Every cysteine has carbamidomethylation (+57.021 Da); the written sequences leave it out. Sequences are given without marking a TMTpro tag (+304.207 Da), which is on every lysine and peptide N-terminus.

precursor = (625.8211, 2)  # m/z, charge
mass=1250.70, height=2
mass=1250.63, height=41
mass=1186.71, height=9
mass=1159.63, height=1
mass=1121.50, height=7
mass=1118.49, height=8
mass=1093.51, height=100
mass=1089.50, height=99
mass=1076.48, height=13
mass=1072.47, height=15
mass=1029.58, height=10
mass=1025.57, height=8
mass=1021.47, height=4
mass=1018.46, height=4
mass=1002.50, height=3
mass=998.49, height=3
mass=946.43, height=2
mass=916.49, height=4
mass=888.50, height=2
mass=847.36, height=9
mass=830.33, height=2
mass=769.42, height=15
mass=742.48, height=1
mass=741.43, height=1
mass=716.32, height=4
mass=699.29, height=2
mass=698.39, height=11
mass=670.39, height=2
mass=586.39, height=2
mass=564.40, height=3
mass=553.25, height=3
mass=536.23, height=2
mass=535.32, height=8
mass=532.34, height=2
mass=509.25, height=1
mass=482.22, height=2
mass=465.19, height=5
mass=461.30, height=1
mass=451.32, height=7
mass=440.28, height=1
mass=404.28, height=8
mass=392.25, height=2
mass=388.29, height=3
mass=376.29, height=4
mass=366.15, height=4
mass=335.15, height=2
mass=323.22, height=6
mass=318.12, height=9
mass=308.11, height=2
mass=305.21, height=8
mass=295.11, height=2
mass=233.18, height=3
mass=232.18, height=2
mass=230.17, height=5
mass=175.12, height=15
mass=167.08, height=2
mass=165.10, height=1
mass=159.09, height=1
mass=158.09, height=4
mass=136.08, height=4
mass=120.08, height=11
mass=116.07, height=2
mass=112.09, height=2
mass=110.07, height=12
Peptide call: VMYAFCR
Match confidence: very high, 99%
Modifications: only the fixed ones
Elemental formula: C50[13C]7H88N12[15N]2O13S2
Theoretical neutral mass: 1249.6272 Da
Precursor error: +0.3 ppm
Backbone bonds with an ion: 6 of 6
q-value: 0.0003
Observed mass: 1249.628 Da
Order taken from the database: none
What each peak is: 112.09: immonium R-17, 120.08: immonium F, 136.08: immonium Y, 158.09: y1-17, 175.12: y1, 305.21: cleaved tag, 318.12: y2-17, 335.15: y2, 366.15: internal-MYA, 376.29: a1, 404.28: b1, 465.19: y3-17, 482.22: y3, 535.32: b2, 536.23: y4-17, 553.25: y4, 670.39: a3, 698.39: b3, 699.29: y5-17, 716.32: y5, 741.43: a4, 769.42: b4, 830.33: y6-17, 847.36: y6, 888.50: a5, 916.49: b5, 1250.63: parent

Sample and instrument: Taxonomy: Rattus norvegicus. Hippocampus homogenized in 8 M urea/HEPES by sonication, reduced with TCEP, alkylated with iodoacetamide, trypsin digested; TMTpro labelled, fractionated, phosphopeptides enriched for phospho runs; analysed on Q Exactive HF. The sample: material: hippocampus; time: aged (70 weeks old at start); tmt mix: ethanol gavage and water gavage rats; fraction: 18. Enzyme: trypsin. What were the spectra measured on? Q Exactive HF.